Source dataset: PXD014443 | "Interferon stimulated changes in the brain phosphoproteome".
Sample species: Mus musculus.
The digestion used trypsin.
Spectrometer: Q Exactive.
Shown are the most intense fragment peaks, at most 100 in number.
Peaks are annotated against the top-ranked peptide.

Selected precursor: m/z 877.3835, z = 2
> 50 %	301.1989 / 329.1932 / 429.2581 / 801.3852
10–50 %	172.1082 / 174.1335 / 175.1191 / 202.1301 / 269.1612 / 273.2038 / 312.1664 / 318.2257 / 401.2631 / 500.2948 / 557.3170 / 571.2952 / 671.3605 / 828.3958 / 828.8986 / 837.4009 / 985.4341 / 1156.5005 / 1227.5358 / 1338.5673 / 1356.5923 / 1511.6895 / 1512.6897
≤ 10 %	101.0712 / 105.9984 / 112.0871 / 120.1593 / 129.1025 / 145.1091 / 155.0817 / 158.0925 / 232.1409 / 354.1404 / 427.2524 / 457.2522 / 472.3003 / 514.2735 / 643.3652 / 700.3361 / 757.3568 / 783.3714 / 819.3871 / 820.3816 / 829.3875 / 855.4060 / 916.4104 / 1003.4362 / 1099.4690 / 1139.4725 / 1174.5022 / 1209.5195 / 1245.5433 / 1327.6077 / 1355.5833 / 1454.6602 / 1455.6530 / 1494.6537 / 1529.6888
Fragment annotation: 101.07 = imm Q | 112.09 = imm R-NH3 | 145.11 = cleaved tag | 155.08 = int. PG | 158.09 = y1-NH3+ | 174.13 = a1+ | 175.12 = y1+ | 202.13 = b1+ | 232.14 = y2+ | 273.20 = a2+ | 301.20 = b2+ | 312.17 = y3-NH3+ | 329.19 = y3+ | 401.26 = a3+ | 429.26 = b3+ | 457.25 = y4+ | 472.30 = a4+ | 500.29 = b4+ | 514.27 = y5+ | 557.32 = b5+ | 571.30 = y6+ | 643.37 = a6+ | 671.36 = b6+ | 700.34 = y7+ | 783.37 = y8-H2O+ | 801.39 = y8+ | 828.40 = parent-H3PO4++ | 828.90 = parent-H3PO4++ 13C | 855.41 = b8-H3PO4+ | 916.41 = y9+ | 985.43 = y10-H3PO4+ | 1099.47 = y11-H3PO4+ | 1156.50 = y12-H3PO4+ | 1227.54 = y13-H3PO4+ | 1327.61 = b13-H3PO4+ | 1355.58 = y14-H3PO4+ | 1356.59 = y14-H3PO4+ 13C | 1454.66 = y15-H3PO4+
Peptide matches: {"[iTRAQ4plex]-GVQAGNS[Phospho]DTEGGQPGR": 0.99}
Chemical formula: C63[13C]3H109N23[15N]O30P; Mass error: -1.5 ppm; Bonds covered: 15 of 15; From protein: Apoptotic chromatin condensation inducer in the nucleus (Acin1, Q9JIX8); Location: 832-847; Stretches of unproven order: none